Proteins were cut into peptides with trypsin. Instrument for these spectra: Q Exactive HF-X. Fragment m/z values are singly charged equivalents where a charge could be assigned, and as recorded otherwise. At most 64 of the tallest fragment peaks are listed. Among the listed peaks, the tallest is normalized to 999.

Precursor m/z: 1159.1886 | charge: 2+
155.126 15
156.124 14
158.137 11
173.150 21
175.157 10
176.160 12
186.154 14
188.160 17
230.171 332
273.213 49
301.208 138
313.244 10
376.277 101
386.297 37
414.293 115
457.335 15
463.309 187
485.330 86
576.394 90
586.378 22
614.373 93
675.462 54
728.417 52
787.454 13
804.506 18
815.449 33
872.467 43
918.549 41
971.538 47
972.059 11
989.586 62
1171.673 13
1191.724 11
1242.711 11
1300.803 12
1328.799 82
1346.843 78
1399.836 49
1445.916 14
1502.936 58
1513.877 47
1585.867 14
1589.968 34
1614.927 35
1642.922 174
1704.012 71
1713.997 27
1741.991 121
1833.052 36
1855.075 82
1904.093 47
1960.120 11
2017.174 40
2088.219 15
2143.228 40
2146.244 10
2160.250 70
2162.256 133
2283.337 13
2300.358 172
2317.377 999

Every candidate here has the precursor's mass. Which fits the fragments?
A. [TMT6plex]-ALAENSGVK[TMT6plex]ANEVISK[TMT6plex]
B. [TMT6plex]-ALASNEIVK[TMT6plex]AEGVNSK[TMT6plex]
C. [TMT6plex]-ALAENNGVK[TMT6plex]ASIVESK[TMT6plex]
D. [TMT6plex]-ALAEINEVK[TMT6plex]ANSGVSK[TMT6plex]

A = [TMT6plex]-ALAENSGVK[TMT6plex]ANEVISK[TMT6plex].

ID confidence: confident
Identified fragments:
* 376.28 = y1 +K[TMT6plex]
* 463.31 = y2 +S
* 576.39 = y3 +I
* 675.46 = y4 +V
* 804.51 = y5 +E
* 918.55 = y6 +N
* 989.59 = y7 +A
* 1346.84 = y8 +K[TMT6plex]
* 1445.92 = y9 +V
* 1502.94 = y10 +G
* 1589.97 = y11 +S
* 1704.01 = y12 +N
* 1833.05 = y13 +E
* 1904.09 = y14 +A
* 2017.17 = y15 +L
* 301.21 = b1 +[TMT6plex]-A
* 414.29 = b2 +L
* 485.33 = b3 +A
* 614.37 = b4 +E
* 728.42 = b5 +N
* 815.45 = b6 +S
* 872.47 = b7 +G
* 971.54 = b8 +V
* 1328.80 = b9 +K[TMT6plex]
* 1399.84 = b10 +A
* 1513.88 = b11 +N
* 1642.92 = b12 +E
* 1741.99 = b13 +V
* 1855.08 = b14 +I
* 273.21 = a1
* 386.30 = a2
* 457.34 = a3
* 586.38 = a4
* 787.45 = a6
* 1300.80 = a9
* 1614.93 = a12
* 1714.00 = a13
* 2317.38 = precursor
* 230.17 = whole tag